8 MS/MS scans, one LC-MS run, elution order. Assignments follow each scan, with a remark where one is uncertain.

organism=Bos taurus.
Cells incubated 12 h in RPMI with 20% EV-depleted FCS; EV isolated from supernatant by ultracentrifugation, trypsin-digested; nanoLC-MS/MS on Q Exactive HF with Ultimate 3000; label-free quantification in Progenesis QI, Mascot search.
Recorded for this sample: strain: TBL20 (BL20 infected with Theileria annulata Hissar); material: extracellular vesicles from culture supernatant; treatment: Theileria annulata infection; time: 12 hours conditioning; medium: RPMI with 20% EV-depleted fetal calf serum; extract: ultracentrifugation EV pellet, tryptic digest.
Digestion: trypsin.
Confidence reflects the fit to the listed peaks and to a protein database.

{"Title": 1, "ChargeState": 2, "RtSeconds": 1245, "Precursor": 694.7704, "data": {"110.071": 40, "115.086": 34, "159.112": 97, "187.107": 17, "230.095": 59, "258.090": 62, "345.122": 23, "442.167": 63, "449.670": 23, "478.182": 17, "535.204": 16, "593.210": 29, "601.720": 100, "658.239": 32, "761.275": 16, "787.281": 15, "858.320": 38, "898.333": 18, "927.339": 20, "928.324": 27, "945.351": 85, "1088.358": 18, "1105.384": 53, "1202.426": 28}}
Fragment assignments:
mz,ion
442.167,y4
658.239,y6 +SE
787.281,y7 +E
858.320,y8 +A
945.351,y9 +S
1105.384,y10 +C(cam)
1202.426,y11 +P
601.720,y11++
187.107,b2 +SV
927.339,y9-H2O
928.324,y9-NH3
1088.358,y10-NH3
593.210,y11-NH3++
159.112,a2
230.095,int PC(cam)-CO
258.090,int PC(cam)
345.122,int PC(cam)S
110.071,imm H
Leading candidate: SVPC(cam)SAESEHGND (confidence 99%)
Error: -3.4 ppm; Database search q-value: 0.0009; Protein's organism: Bos taurus

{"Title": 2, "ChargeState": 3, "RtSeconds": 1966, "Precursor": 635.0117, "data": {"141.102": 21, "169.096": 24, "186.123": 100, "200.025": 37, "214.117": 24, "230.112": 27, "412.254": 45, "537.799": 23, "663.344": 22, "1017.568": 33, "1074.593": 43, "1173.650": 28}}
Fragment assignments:
mz,ion
412.254,y4
1017.568,y10
1074.593,y11 +G
537.799,y11++
1173.650,y12 +V
214.117,b2 +NV
186.123,a2
141.102,int PA-CO
169.096,int PA
230.112,int TQ
Leading candidate: NVSSTQIVGPGPKPEPPAK (confidence 90%)
Error: -4.1 ppm; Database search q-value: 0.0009; Protein's organism: Bos taurus

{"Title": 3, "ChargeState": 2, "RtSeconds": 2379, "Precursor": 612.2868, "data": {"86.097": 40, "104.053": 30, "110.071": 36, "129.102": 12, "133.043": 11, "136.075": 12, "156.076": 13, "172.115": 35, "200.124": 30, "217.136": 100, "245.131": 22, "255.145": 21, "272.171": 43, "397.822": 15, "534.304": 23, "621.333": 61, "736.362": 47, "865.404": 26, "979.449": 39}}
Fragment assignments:
mz,ion
272.171,y2 +PR
534.304,y4 +YV
621.333,y5 +S
736.362,y6 +N(deam)
865.404,y7 +E
979.449,y8 +N
245.131,b2 +ML
255.145,y2-NH3
217.136,a2
86.097,imm L/I
104.053,imm M
136.075,imm Y
Leading candidate: MLNEN(deam)SYVPR (confidence 99%)
Error: -5.0 ppm; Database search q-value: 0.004; Protein's organism: Bos taurus

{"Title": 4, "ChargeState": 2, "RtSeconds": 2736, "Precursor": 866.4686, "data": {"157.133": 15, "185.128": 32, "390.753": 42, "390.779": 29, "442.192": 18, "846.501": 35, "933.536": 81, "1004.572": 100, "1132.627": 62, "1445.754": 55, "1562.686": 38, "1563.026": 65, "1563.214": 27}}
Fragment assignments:
mz,ion
846.501,y8
933.536,y9 +S
1004.572,y10 +A
1132.627,y11 +Q
1445.754,y14 +PSE
185.128,b2 +AL
157.133,a2
442.192,int PSEQ
Leading candidate: ALTPSEQASSSSVVVLR as its M+1 isotope (confidence 90%)
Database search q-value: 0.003; Protein's organism: Bos taurus

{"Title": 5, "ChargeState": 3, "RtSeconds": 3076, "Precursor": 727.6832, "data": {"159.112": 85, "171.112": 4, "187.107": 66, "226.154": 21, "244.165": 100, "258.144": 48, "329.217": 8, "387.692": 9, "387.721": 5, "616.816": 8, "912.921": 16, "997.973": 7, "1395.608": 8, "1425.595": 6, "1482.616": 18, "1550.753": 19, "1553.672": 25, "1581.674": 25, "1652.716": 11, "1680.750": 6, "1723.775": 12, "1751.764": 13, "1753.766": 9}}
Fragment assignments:
mz,ion
244.165,y2 +PK
616.816,y11++
912.921,y17++
997.973,y19++ +AV
187.107,b2 +SV
258.144,b3 +A
226.154,y2-H2O
159.112,a2
171.112,int VA
Leading candidate: SVAVGEFSGDDREDFVAGVPK (confidence 90%)
Error: -5.0 ppm; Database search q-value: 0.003; Protein's organism: Bos taurus

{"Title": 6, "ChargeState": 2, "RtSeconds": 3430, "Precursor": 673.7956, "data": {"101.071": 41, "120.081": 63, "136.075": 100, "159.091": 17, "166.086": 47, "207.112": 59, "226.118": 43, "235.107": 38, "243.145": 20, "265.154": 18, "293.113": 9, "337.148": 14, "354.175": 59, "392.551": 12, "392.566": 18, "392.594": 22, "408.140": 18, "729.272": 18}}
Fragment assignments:
mz,ion
166.086,y1 +F
265.154,y2 +V
235.107,b2 +AY
729.272,b6
207.112,a2
226.118,int PQ
293.113,int YE
354.175,int PQQ
408.140,int YED
101.071,imm Q
120.081,imm F
136.075,imm Y
Leading candidate: AYYEDSPQQVF (confidence 85%)
Error: -4.5 ppm; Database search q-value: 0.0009; Protein's organism: Bos taurus

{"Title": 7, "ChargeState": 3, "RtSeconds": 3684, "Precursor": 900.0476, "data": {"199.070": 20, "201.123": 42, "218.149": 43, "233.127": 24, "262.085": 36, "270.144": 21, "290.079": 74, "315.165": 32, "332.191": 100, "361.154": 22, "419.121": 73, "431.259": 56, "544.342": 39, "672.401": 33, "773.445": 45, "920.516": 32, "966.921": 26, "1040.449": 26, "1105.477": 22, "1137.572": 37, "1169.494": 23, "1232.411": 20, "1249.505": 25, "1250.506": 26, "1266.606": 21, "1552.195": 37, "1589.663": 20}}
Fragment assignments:
mz,ion
218.149,y2 +AK
332.191,y3 +N
431.259,y4 +V
544.342,y5 +L
672.401,y6 +Q
773.445,y7 +T
920.516,y8 +F
1137.572,y10 +GC(cam)
1266.606,y11 +E
1589.663,y14 +AD(na)D
966.921,y17++ +SQQ
1040.449,y18++ +F
1169.494,y20++ +EE
1249.505,y21++ +C(cam)
201.123,b2 +SI
361.154,b3 +C(cam)
315.165,y3-NH3
262.085,int C(cam)E-CO
290.079,int C(cam)E
419.121,int C(cam)EE
Leading candidate: SIC(cam)EEFSQQADDEGC(cam)FTQLVNAK with a sodium ion in place of a proton (+21.982 Da) (unlocalised) (confidence 90%)
Protein's organism: Bos taurus

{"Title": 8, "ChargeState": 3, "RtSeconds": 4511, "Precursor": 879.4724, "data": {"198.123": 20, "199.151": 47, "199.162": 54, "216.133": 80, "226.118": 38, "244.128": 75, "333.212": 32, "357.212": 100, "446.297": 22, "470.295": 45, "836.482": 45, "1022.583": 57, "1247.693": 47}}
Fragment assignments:
mz,ion
333.212,y3 +SVK
446.297,y4 +L
836.482,y7 +YNL
1022.583,y9 +SV
1247.693,y11 +PQ
244.128,b2 +(cam)-SV
357.212,b3 +L
470.295,b4 +L
226.118,b2-H2O
216.133,a2
Leading candidate: (cam)-SVLLMKPEAEFSPQSVYNLLSVK (confidence 40%)